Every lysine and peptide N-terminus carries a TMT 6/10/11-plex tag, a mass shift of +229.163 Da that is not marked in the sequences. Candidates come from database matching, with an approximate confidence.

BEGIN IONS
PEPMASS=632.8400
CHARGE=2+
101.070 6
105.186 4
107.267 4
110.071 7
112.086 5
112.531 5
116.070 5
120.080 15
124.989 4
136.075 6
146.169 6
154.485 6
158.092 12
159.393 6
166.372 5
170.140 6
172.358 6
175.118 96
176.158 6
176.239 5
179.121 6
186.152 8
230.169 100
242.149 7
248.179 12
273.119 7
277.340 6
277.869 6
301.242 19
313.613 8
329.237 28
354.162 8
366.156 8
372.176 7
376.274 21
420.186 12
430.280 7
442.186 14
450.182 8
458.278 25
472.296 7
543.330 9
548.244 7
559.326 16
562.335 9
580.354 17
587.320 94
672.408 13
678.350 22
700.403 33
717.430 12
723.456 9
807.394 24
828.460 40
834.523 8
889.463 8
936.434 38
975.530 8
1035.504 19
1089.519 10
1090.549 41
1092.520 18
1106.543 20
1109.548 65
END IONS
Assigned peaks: y1 = 175.118, y5 = 678.350, y6 = 807.394, y7 = 936.434, b1 = 329.237, b2 = 458.278, b3 = 587.320, b4 = 700.403, b5 = 828.460, b6 = 975.530, b7 = 1090.549, y1-NH3 = 158.092, y2-NH3 = 273.119, y3-NH3 = 420.186, y4-NH3 = 548.244, a1 = 301.242, a2 = 430.280, a3 = 559.326, a4 = 672.408, internal LQ = 242.149, internal EEL-H2O = 354.162, internal EEL = 372.176, imm. Q = 101.070, imm. R-NH3 = 112.086, imm. F = 120.080, intact tag = 230.169
Possible peptides:
1. VEELQFDR | confident, 99%
Mods: only the fixed ones; Molecular formula: C53[13C]4H90N13[15N]O18; Precursor error: -0.6 ppm; Explained intensity: 64%; Cleavages seen: 7 of 7; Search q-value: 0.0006; Neutral mass: 1263.665 Da; Residues the ladder does not order: none

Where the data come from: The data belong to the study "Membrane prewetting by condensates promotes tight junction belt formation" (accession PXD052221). Species: Canis lupus familiaris. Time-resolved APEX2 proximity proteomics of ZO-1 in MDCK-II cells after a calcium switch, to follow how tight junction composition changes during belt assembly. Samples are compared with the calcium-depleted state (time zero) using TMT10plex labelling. Experimental condition: strain: MDCK-II. Cleavage enzyme: trypsin. For these measurements the instrument was Orbitrap Fusion Lumos.